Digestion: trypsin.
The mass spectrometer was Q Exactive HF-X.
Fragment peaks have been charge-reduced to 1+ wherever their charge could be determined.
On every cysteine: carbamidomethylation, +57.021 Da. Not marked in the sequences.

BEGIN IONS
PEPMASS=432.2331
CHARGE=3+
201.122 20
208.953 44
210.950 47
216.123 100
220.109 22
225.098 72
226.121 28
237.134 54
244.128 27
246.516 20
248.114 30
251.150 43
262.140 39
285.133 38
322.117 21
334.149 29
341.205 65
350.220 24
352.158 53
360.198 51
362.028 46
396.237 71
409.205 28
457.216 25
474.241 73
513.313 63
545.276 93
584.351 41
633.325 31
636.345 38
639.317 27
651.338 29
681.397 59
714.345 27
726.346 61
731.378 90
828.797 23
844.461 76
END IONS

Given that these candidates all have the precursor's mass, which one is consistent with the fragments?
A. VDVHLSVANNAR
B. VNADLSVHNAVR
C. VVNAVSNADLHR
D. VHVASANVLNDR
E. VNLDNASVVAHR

Answer: A
b and y ions with a match: 7 for A, 0 for B, 0 for C, 1 for D and 1 for E.

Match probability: 0.98
Peak identities: 226.121 (b4^2), 350.220 (internal VHL), 352.158 (internal DVH), 360.198 (y3), 457.216 (y4-NH3), 474.241 (y4), 545.276 (y5), 651.338 (b6), 714.345 (y7-NH3), 731.378 (y7), 844.461 (y8)